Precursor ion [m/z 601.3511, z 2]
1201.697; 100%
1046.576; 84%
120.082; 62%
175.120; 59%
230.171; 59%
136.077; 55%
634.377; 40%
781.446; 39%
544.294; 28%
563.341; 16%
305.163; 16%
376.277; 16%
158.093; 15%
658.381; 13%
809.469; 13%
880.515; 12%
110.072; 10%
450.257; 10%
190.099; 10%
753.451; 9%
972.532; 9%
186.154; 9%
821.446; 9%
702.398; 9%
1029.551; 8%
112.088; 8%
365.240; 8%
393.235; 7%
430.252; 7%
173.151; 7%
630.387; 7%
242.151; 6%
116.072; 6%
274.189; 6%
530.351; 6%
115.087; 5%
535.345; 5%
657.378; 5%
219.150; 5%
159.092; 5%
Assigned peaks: 112.088 (Imm-R-NH3), 120.082 (Imm-F), 136.077 (Imm-Y), 158.093 (y1-NH3+), 175.120 (y1+), 230.171 (tag ion), 242.151 (int GLA), 305.163 (y2-NH3+), 365.240 (a1+), 393.235 (b1+), 450.257 (b2+), 535.345 (a3+), 563.341 (b3+), 634.377 (b4+), 753.451 (a5+), 781.446 (b5+), 809.469 (y7+), 880.515 (b6+), 1201.697 (precursor+)
Best hit: (+229.16)-YGLAFVFR
How sure: near certain, 99%
PTMs: a TMT 6/10/11-plex tag on the N-terminus; Molecular formula: C57[13C]4H89N12[15N]O12; Calculated monoisotopic mass: 1200.6858 Da; Mass error: +1.5 ppm; Explained intensity: 67%; Species: Cupriavidus necator

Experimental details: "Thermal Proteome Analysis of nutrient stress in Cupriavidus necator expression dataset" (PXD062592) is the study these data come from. organism=Cupriavidus necator H16. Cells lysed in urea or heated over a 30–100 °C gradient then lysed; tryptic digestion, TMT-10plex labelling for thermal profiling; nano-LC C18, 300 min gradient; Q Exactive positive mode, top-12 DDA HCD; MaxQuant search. Experimental condition: strain: H16; material: cells. Enzyme used for proteolysis: trypsin. Mass spectrometer: Q Exactive. The peak lists were processed by MaxQuant, which moves fragments of known charge to their 1+ m/z.